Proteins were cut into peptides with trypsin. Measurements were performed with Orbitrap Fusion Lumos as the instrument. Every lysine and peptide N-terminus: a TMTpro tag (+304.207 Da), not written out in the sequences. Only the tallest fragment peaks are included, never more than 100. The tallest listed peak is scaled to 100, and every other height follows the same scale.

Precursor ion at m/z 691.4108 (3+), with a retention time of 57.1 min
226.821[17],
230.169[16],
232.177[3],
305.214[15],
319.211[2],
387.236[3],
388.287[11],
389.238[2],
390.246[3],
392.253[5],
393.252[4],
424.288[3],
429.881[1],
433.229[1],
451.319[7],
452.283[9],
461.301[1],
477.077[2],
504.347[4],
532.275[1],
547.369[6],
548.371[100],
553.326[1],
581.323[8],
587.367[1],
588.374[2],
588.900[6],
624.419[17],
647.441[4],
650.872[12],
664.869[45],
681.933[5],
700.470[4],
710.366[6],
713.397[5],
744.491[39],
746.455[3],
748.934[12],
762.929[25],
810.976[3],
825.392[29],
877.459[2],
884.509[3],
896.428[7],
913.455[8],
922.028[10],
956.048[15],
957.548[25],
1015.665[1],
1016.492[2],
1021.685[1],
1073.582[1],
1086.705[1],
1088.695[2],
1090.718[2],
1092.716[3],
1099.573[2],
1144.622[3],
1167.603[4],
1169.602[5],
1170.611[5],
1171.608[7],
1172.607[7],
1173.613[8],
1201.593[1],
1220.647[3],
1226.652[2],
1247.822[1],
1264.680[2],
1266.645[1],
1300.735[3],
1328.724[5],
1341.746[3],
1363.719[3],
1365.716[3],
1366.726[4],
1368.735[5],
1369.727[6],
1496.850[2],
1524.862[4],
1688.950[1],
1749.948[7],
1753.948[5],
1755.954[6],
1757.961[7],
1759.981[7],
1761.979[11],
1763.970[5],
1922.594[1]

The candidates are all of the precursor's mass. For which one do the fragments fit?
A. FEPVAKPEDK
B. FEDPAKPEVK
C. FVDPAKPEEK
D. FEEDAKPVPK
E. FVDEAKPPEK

Final answer: D, FEEDAKPVPK. How many b and y ions does each candidate match? 5 for A, 5 for B, 3 for C, 20 for D and 3 for E.

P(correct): 0.99
Labelled peaks: y2 = 548.371; b6 2+ = 664.869; y4 = 744.491; b4 = 825.392; b8 2+ = 762.929; y6 2+ = 624.419; tag ion = 305.214; b1 = 452.283; b2 = 581.323; b5 = 896.428; y1 = 451.319; b3 = 710.366; y5 2+ = 588.900; b6 = 1328.724; b7 2+ = 713.397; y7 2+ = 681.933; b8 = 1524.862; y3 = 647.441; internal AKPV = 700.470; internal AK = 504.347; y8 2+ = 746.455; a1 = 424.288; y9 2+ = 810.976; a6 = 1300.735; a8 = 1496.850; y6 = 1247.822; a2 = 553.326